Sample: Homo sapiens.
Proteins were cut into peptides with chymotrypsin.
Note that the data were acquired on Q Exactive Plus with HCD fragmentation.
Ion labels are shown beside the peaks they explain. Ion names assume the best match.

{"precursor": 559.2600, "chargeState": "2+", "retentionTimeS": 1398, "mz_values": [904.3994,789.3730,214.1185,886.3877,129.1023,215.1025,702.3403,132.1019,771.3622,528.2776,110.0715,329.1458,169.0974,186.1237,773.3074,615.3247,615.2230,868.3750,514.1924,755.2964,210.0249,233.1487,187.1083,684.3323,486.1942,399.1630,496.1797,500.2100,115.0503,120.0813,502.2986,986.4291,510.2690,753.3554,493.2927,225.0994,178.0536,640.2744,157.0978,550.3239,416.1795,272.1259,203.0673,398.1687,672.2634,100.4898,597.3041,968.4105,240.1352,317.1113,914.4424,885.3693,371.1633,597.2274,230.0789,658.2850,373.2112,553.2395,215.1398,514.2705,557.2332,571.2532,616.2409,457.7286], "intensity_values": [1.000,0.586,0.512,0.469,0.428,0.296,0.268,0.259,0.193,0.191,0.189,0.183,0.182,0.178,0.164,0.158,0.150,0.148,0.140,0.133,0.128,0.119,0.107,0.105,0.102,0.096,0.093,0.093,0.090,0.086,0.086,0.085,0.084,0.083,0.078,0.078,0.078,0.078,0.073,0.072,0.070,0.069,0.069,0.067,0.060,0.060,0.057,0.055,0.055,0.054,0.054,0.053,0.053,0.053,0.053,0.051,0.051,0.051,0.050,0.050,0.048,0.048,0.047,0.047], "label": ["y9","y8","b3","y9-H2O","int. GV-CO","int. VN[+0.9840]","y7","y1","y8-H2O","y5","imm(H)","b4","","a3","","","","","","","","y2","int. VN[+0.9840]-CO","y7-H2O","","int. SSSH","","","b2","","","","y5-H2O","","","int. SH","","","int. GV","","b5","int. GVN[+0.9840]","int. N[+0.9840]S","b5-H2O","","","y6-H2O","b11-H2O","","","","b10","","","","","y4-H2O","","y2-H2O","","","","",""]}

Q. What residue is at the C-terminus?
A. The residue is leucine or isoleucine (L/I).

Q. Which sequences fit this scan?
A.
- GGVN[+0.9840]SSSHTGTL, secure

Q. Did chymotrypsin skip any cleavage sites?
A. The peptide contains none.

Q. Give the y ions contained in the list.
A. y1, y2, y5, y7, y8 and y9.